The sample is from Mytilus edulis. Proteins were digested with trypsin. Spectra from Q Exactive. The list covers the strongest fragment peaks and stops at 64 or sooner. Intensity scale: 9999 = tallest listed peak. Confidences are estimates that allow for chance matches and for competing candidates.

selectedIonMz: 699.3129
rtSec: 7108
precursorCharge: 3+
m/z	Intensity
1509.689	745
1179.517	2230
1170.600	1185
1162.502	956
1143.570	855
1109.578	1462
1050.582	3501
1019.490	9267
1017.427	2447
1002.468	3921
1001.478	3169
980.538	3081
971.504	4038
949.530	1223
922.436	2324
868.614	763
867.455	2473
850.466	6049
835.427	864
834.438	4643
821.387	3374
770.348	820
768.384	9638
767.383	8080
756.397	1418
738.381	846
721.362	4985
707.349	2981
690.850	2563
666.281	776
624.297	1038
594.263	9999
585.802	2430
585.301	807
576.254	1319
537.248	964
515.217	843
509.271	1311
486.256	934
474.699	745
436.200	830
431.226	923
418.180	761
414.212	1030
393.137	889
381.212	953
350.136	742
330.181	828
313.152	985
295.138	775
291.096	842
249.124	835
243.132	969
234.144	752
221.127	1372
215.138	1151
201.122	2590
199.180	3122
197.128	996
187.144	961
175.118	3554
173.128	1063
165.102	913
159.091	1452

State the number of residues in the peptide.
A total of 18 residues.

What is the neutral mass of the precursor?
It comes to 2094.917 Da, via (m/z − 1.00728) × 3.

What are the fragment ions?
175.118 = y1 | 436.200 = y3 | 537.248 = y4 | 594.263 = y5 | 707.349 = y6 | 821.387 = y7 | 922.436 = y8 | 1019.490 = y9 | 1179.517 = y10 | 393.137 = b4 | 418.180 = y3-18 | 576.254 = y5-18 | 1001.478 = y9-18 | 1002.468 = y9-17 | 1162.502 = y10-17 | 295.138 = PTN-18 internal | 313.152 = PTN internal

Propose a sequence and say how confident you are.
1. DGYGYLTFC(cam)PTNLGTTC(cam)R - near certain

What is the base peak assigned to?
The annotation at m/z 594.263 is y5, which stands for the last 5 residues (GTTCR), charge 1+.